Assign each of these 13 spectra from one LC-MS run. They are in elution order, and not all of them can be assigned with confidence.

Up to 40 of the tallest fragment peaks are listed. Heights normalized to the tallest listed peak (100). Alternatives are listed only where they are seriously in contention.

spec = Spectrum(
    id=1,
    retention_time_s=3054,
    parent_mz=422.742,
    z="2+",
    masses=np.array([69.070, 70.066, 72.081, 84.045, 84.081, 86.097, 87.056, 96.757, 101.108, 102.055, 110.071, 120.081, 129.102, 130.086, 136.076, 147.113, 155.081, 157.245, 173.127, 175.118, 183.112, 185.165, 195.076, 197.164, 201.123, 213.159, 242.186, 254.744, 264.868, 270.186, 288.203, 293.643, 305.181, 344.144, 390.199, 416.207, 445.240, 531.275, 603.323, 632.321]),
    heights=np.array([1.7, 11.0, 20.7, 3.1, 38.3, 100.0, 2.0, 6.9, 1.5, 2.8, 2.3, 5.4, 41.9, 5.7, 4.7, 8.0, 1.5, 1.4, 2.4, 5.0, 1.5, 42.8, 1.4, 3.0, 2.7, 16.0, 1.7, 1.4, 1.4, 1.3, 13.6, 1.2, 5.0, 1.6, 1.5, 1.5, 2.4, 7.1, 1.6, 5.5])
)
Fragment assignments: 147.113 is y1 +K; 305.181 is y3 +GT; 531.275 is y5 +PE; 632.321 is y6 +T; 213.159 is b2 +IV; 129.102 is y1-18; 130.086 is y1-17; 185.165 is a2; 173.127 is internal-VT-28; 183.112 is internal-VT-18; 201.123 is internal-VT; 70.066 is immonium P; 72.081 is immonium V; 84.045 is immonium E-18; 84.081 is immonium K-17; 86.097 is immonium L/I; 101.108 is immonium K; 102.055 is immonium E
Peptide call: IVTPEGTK - 60%

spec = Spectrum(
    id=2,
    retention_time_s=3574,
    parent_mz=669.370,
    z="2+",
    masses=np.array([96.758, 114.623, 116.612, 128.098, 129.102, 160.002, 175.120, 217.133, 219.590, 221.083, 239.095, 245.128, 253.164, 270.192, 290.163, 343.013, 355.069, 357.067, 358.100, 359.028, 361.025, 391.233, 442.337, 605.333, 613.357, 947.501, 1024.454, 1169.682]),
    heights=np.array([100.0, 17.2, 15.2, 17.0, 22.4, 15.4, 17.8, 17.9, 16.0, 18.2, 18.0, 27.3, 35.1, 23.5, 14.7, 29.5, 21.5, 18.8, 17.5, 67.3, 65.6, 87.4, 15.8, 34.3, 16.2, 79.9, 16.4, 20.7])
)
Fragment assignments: no assignments
Peptide call: not identified

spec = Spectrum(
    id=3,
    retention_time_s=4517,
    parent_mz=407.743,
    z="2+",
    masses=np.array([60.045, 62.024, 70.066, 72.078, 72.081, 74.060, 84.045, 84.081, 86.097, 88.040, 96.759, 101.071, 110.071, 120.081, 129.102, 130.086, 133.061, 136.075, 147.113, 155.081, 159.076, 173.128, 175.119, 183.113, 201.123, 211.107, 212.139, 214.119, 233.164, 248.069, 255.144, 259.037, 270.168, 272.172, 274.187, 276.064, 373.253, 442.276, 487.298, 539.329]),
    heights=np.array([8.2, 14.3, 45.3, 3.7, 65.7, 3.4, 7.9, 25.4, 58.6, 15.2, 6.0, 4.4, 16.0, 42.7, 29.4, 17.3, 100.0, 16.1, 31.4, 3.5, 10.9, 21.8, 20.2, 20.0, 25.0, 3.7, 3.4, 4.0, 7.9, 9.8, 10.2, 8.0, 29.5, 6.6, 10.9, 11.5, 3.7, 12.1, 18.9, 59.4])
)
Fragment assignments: 175.119 is y1 +R; 274.187 is y2 +V; 373.253 is y3 +V; 487.298 is y4 +N; 211.107 is b2-18; 201.123 is a2; 72.081 is immonium V; 84.045 is immonium E-18
Peptide call: EVVNVVR - 65%

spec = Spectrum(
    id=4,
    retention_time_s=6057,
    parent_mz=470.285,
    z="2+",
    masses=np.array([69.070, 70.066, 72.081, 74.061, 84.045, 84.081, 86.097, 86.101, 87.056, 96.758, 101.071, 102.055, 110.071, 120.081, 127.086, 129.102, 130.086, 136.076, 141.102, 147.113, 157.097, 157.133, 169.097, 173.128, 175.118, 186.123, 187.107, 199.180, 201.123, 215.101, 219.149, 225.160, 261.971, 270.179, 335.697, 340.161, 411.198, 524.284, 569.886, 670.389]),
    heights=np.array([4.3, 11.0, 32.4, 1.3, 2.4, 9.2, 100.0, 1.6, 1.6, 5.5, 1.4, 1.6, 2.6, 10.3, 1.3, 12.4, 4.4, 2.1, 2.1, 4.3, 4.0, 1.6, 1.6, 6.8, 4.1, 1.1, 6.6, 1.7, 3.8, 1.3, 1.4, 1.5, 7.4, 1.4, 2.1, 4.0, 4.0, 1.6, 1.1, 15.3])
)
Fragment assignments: no assignments
Peptide call: none found

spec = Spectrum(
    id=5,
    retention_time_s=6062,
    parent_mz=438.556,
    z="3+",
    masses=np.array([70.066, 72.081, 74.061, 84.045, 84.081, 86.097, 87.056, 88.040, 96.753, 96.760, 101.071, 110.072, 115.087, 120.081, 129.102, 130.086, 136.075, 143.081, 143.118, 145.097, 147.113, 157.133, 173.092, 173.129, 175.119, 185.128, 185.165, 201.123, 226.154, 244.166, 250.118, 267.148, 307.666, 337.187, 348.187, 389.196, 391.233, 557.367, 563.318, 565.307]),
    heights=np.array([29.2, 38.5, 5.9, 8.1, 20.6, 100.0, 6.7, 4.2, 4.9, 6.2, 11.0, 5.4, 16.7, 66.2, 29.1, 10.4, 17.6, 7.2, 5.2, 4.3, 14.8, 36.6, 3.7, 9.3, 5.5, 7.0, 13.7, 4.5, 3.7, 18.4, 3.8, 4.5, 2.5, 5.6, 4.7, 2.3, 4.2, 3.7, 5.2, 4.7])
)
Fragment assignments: no assignments
Peptide call: unassigned

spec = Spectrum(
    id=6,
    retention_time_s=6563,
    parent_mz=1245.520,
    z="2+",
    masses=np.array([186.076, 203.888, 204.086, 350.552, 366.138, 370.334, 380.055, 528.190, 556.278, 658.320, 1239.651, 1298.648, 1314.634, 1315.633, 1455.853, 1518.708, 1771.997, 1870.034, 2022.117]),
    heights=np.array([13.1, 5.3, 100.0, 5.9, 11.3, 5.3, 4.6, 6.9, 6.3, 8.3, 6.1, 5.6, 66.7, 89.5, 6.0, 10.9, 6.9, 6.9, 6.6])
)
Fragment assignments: no assignments
Peptide call: unidentified

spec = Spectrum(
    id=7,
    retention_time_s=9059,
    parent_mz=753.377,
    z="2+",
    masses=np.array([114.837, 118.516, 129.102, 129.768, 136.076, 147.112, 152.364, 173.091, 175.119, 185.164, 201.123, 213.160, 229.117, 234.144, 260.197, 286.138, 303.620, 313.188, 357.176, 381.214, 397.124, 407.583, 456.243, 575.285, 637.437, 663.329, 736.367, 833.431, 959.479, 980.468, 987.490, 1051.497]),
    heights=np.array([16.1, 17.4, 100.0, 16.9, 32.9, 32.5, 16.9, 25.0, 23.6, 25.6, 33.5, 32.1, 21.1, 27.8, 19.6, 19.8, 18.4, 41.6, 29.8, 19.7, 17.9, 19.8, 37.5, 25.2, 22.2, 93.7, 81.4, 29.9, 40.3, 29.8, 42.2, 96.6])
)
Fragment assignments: no assignments
Peptide call: not identified

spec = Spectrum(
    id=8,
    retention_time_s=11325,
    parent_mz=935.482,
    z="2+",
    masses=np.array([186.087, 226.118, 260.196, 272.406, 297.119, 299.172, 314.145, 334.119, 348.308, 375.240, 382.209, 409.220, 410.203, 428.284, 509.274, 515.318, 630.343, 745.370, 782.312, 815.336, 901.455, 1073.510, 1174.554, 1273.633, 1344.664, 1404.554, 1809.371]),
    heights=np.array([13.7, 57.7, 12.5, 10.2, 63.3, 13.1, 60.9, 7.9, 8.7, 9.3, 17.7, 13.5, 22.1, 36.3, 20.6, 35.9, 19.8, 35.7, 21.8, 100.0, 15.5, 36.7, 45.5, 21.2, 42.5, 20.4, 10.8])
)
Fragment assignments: no assignments
Peptide call: unidentified

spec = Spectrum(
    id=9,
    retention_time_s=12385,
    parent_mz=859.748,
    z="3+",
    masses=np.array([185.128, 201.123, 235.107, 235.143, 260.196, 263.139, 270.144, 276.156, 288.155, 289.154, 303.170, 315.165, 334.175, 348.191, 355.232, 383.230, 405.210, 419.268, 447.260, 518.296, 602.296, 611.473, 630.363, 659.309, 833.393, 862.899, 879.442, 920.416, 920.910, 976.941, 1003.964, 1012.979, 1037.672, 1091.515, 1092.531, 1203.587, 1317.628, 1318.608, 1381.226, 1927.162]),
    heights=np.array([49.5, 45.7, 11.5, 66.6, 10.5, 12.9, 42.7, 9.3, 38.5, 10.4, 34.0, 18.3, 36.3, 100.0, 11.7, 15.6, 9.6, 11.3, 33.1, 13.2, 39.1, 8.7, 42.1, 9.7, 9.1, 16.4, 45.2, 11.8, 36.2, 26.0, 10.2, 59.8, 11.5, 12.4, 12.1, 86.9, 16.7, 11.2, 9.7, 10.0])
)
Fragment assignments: no assignments
Peptide call: unidentified

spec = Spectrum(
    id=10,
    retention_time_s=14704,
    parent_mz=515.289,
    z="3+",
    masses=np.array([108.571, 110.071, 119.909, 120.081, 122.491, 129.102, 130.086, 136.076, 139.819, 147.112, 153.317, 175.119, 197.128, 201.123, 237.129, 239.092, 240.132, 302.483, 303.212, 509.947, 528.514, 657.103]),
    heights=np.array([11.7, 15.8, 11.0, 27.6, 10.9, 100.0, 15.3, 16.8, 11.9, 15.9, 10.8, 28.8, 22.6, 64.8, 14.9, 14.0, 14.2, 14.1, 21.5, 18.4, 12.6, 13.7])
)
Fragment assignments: no assignments
Peptide call: no reliable match

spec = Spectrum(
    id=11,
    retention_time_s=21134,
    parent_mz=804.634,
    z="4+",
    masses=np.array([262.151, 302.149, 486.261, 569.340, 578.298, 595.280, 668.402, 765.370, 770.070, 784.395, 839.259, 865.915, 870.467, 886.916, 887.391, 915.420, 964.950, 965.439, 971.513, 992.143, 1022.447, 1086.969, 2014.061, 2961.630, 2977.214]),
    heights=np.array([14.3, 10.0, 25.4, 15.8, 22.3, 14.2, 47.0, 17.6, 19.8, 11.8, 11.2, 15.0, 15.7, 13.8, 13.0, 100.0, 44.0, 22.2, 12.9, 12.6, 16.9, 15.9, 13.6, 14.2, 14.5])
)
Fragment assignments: no assignments
Peptide call: no confident match

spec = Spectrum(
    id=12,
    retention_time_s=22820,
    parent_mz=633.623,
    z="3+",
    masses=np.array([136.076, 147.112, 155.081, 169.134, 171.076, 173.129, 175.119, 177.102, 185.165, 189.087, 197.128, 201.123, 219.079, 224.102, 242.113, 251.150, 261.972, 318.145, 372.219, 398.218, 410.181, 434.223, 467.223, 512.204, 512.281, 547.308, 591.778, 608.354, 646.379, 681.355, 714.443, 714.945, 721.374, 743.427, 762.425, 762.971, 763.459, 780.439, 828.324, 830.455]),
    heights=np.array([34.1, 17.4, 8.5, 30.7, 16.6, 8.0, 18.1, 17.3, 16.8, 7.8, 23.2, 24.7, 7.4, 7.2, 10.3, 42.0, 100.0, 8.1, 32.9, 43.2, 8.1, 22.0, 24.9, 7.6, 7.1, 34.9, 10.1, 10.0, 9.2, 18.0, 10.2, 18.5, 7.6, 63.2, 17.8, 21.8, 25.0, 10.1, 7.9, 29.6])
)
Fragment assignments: no assignments
Peptide call: no confident match

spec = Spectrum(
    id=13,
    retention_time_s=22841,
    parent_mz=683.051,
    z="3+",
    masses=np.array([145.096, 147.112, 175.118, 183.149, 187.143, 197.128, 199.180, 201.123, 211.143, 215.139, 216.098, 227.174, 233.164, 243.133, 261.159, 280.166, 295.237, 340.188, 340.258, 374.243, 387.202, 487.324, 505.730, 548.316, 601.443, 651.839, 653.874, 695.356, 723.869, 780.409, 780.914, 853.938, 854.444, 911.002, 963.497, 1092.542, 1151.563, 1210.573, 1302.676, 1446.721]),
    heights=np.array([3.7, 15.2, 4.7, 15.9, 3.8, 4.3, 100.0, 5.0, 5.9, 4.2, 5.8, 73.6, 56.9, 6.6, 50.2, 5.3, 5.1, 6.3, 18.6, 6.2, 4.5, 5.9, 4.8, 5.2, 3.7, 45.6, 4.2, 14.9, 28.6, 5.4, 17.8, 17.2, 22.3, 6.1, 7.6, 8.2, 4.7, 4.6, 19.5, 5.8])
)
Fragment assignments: no assignments
Peptide call: unassigned

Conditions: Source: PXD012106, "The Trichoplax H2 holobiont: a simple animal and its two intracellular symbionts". organism=Trichoplax sp. H2. enzyme=trypsin. The measurements used Q Exactive as the mass spectrometer and HCD for fragmentation.